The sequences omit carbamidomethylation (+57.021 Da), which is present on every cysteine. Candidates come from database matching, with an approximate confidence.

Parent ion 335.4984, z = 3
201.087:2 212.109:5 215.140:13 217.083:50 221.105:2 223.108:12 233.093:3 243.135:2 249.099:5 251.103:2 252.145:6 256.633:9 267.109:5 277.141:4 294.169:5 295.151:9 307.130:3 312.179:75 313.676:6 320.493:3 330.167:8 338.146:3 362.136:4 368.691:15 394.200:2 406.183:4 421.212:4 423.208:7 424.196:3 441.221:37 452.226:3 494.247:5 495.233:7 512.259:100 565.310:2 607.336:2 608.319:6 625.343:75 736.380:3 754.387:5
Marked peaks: 201.087 (AE internal), 212.109 (y3-H2O++), 215.140 (EL-CO internal), 217.083 (SE internal), 223.108 (a2), 233.093 (b2-H2O), 243.135 (EL internal), 249.099 (EH-H2O internal), 251.103 (b2), 256.633 (y4++), 267.109 (EH internal), 294.169 (y2-H2O), 295.151 (y2-NH3), 312.179 (y2), 330.167 (SEL internal), 338.146 (AEH internal), 362.136 (b3-H2O), 368.691 (y6-H2O++), 421.212 (y7++), 423.208 (y3-H2O), 424.196 (y3-NH3), 441.221 (y3), 494.247 (y4-H2O), 495.233 (y4-NH3), 512.259 (y4), 607.336 (y5-H2O), 608.319 (y5-NH3), 625.343 (y5), 736.380 (y6-H2O), 754.387 (y6)
Hits:
- YSELAEHR - 99%
PTMs: none
Monoisotopic mass: 1003.4723 Da
Intensity explained: 93%
Source protein: Insecticyanin-A-like (LOC113522219, A0ABM3MZ02)
Location: 174-181
Species: Galleria mellonella
Order taken from the database: H7-R8

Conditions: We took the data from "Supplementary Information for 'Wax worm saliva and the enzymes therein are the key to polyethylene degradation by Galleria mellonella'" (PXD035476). In terms of species, the sample is from Galleria mellonella. The protein sample was treated with trypsin for digestion. Mass spectrometer used: Q Exactive HF.